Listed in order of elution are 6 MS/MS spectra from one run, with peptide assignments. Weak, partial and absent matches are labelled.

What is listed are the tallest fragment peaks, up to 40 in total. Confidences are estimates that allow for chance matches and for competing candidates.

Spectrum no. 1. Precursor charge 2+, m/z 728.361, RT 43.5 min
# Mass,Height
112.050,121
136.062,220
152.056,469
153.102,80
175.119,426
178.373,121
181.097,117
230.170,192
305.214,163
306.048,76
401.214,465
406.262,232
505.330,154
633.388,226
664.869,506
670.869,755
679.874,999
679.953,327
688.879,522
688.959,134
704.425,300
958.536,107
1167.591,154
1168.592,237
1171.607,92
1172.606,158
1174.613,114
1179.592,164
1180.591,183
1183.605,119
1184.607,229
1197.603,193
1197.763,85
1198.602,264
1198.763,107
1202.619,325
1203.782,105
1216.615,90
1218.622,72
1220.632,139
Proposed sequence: [+304.2071]-TVQAPSS[+79.9663]PER (confidence 80%); else [+304.2071]-TVQAPS[+79.9663]SPER (confidence 15%)
These differ only in where the modification sits.
Ions assigned (best match): y(1) at 175.119, intact tag at 305.214, y(3) at 401.214, b(1) at 406.262, b(2) at 505.330, b(3) at 633.388, b(4) at 704.425

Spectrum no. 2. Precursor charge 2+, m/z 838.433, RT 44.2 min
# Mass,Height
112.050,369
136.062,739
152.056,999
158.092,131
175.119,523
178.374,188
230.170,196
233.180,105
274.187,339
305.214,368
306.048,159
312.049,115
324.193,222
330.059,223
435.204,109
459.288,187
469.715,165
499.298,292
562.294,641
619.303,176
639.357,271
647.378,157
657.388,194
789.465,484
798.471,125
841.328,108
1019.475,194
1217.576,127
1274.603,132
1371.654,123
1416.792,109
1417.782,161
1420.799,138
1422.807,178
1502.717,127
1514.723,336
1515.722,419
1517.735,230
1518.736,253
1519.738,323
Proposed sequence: [+304.2071]-PGPTPSGTN[+0.9840]VGSSGR (confidence 80%)
Ions assigned: y(1)-NH3 at 158.092, y(1) at 175.119, intact tag at 305.214, b(2) at 459.288, y(6) at 562.294, b(4) at 657.388, y(11) at 1019.475, y(13) at 1217.576, y(14) at 1274.603

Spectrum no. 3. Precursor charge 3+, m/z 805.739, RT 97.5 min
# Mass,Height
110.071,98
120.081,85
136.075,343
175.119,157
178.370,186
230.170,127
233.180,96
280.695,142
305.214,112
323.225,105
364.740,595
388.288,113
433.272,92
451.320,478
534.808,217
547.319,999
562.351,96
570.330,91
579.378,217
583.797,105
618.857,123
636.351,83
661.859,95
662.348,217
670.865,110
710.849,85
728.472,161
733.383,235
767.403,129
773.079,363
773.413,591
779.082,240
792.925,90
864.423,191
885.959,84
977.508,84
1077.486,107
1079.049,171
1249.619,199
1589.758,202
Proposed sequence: [+304.2071]-VRVS[+79.9663]PQDANSLMANGTLTR via the M+1 peak (confidence 35%)
Ions assigned: y(1) at 175.119, b(2)(2+) at 280.695, intact tag at 305.214, b(4)-H3PO4(2+) at 364.740, b(7)-H3PO4(2+) at 534.808, y(5) at 547.319, b(8)-H3PO4(2+) at 570.330, b(7)(2+) at 583.797, b(10)-H3PO4(2+) at 670.865, b(10)-H2O(2+) at 710.849, b(4)-H3PO4 at 728.472, b(11)-H2O(2+) at 767.403, b(12)-H3PO4(2+) at 792.925

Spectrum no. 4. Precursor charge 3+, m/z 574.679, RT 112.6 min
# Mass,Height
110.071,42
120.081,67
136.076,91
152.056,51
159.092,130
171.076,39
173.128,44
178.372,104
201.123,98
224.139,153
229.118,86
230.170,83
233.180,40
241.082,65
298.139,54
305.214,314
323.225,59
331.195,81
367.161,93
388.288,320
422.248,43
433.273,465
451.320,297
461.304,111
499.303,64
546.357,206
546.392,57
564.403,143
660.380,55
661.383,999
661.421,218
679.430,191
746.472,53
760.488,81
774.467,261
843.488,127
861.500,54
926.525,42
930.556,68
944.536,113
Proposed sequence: [+304.2071]-QIDLS[-18.0106]TVDLK[+304.2071] (confidence 45%); else [+304.2071]-QIDLST[-18.0106]VDLK[+304.2071] (confidence 40%)
These differ only in where the modification sits.
Ions assigned (best match): int S[-18.0106]T at 171.076, int TV-CO at 173.128, int TV at 201.123, int ID at 229.118, int DLS[-18.0106] at 298.139, intact tag at 305.214, b(1) at 433.273, y(1) at 451.320, b(2) at 546.357, y(2)-H2O at 546.392, y(2) at 564.403, b(3) at 661.383, y(3)-H2O at 661.421, y(3) at 679.430, a(4) at 746.472, y(4)-H2O at 760.488, b(4) at 774.467, b(5) at 843.488, b(6)-H2O at 926.525, y(6)-H2O at 930.556, b(6) at 944.536

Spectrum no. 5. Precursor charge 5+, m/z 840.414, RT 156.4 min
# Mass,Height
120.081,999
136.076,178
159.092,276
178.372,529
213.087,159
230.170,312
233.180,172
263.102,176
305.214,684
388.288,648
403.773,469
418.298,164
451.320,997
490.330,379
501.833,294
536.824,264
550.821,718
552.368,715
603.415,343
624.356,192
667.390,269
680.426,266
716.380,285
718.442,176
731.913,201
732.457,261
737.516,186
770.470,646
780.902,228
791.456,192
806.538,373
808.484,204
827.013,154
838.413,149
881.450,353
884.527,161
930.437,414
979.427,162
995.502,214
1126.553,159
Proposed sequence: [+304.2071]-K[+304.2071]S[+79.9663]PVFS[+79.9663]DEDS[+79.9663]DLDFDIGK[+304.2071]LEQQTK[+304.2071] (confidence 99%)
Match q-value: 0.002
Ions assigned: imm F at 120.081, int DF at 263.102, intact tag at 305.214, b(2)-H3PO4(2+) at 403.773, y(1) at 451.320, int GK[+304.2071] at 490.330, b(4)-H3PO4(2+) at 501.833, b(4)(2+) at 550.821, y(2) at 552.368, int IGK[+304.2071] at 603.415, b(5)(2+) at 624.356, y(3) at 680.426, b(7)-H3PO4(2+) at 716.380, int DIGK[+304.2071] at 718.442, int GK[+304.2071]LE at 732.457, b(1) at 737.516, y(8)(2+) at 770.470, b(8)-H3PO4(2+) at 780.902, y(4)-NH3 at 791.456, b(2)-H3PO4 at 806.538, y(4) at 808.484, y(9)(2+) at 827.013, b(9)-H3PO4(2+) at 838.413, y(10)(2+) at 884.527, b(11)-H3PO4(2+) at 979.427

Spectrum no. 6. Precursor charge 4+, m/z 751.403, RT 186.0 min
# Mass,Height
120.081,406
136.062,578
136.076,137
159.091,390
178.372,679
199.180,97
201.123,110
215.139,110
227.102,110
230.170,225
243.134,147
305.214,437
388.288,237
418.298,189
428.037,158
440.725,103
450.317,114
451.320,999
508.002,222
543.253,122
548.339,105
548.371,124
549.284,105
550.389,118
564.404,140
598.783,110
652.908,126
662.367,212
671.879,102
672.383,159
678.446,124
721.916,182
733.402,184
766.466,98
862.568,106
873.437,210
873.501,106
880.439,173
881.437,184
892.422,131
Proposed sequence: [+304.2071]-EDIAM[+15.9949]WEVN[+0.9840]EAFSVVVLANIK[+304.2071] (confidence 85%); else [+304.2071]-EDIAM[+15.9949]WEVNEAFSVVVLANIK[+304.2071] via the M+1 peak (confidence 5%)
Either deamidation, or the instrument picked a heavier isotope.
Ions assigned (best match): imm F at 120.081, imm W at 159.091, intact tag at 305.214, y(1) at 451.320, b(2) at 549.284, y(2) at 564.404, b(3) at 662.367, y(3) at 678.446, b(4) at 733.402, y(5) at 862.568, b(5) at 880.439, b(5) 13C at 881.437

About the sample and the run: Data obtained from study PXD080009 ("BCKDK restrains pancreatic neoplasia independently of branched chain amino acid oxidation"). The sample was sourced from Mus musculus. Sample details: material: pancreas tissue; extract: phosphopeptide enrichment (Fe-NTA). Protease: trypsin. Instrument and fragmentation method: Orbitrap Fusion Lumos, HCD.